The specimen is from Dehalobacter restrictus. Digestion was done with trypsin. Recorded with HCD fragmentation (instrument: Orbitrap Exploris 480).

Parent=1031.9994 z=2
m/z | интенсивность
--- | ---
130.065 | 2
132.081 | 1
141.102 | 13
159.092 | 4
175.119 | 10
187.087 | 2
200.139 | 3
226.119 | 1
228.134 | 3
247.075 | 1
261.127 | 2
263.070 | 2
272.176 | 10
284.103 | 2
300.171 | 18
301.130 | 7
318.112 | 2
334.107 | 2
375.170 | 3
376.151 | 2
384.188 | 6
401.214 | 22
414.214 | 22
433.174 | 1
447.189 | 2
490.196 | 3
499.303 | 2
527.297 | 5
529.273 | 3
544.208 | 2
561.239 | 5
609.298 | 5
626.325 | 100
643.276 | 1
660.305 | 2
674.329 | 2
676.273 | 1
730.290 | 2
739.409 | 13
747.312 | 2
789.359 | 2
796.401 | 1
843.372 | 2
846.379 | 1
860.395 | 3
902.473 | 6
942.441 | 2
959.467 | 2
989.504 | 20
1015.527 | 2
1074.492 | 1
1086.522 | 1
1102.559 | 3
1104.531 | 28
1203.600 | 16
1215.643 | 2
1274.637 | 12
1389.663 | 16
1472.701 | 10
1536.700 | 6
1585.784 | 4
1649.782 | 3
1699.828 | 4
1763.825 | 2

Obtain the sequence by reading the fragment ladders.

A neutral mass of 2061.984 Da follows from the precursor at m/z 1031.9994 with charge 2+.

y ladder, read from the C-terminal end, beginning with water plus a proton (19.018):
y1 175.119: +156.101 = R
y3 401.214: +226.095 = a gap that may be E + P (this step gives no order)
y4 529.273: +128.059 = Q
y5 626.325: +97.052 = P
y6 739.409: +113.084 = L/I
y7 902.473: +163.064 = Y
y8 989.504: +87.031 = S
y9 1104.531: +115.027 = D
y10 1203.600: +99.069 = V
y11 1274.637: +71.037 = A
y12 1389.663: +115.026 = D
y13 1536.700: +147.037 = M(+15.99)
y14 1649.782: +113.082 = L/I
y15 1763.825: +114.043 = N
Remainder from the last y ion to MH+: 299.17 = a gap that may be L/I + W (this step gives no order)

Reading the b ions from the N-terminus, with a proton (1.007) as the start:
b2 300.171: +299.164 = a gap that may be L/I + W (this step gives no order)
b3 414.214: +114.043 = N
b4 527.297: +113.083 = L/I
b5 674.329: +147.032 = M(+15.99)
b6 789.359: +115.030 = D
b7 860.395: +71.036 = A
b8 959.467: +99.072 = V
b9 1074.492: +115.025 = D

Together the steps give <gap 299.164>NLM[+15.9949]DAVDSYLPQ<gap 226.095>R, with each open stretch written as its mass. I and L are not distinguished.

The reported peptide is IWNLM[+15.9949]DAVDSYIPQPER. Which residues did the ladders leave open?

The gap of 299.164 is IW, calculated 299.163.
The gap of 226.095 is PE, calculated 226.095.
The peptide's calculated mass is 2061.983 Da.

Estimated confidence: 99%
Peak assignments:
626.325 → y5
1104.531 → y9
401.214 → y3
414.214 → b3
989.504 → y8
300.171 → b2
1203.600 → y10
1389.663 → y12
739.409 → y6
1274.637 → y11
272.176 → a2
1472.701 → y13-CH4SO
175.119 → y1
301.130 → int. WN
1536.700 → y13
902.473 → y7
384.188 → y3-NH3
609.298 → y5-NH3
527.297 → b4
159.092 → imm W
1585.784 → y14-CH4SO
1699.828 → y15-CH4SO
490.196 → int. NLM[+15.9949]D
200.139 → int. NL-CO
228.134 → int. NL
860.395 → b7
375.170 → int. NLM[+15.9949]
529.273 → y4
1649.782 → y14
674.329 → b5
447.189 → int. LM[+15.9949]DA
499.303 → a4
843.372 → b7-NH3
959.467 → b8
1763.825 → y15
263.070 → int. M[+15.9949]D
334.107 → int. M[+15.9949]DA
376.151 → int. LM[+15.9949]D
261.127 → int. LM[+15.9949]
942.441 → b8-NH3
789.359 → b6
1086.522 → y9-H2O
796.401 → b7-CH4SO
433.174 → int. M[+15.9949]DAV
226.119 → int. PQ
1074.492 → b9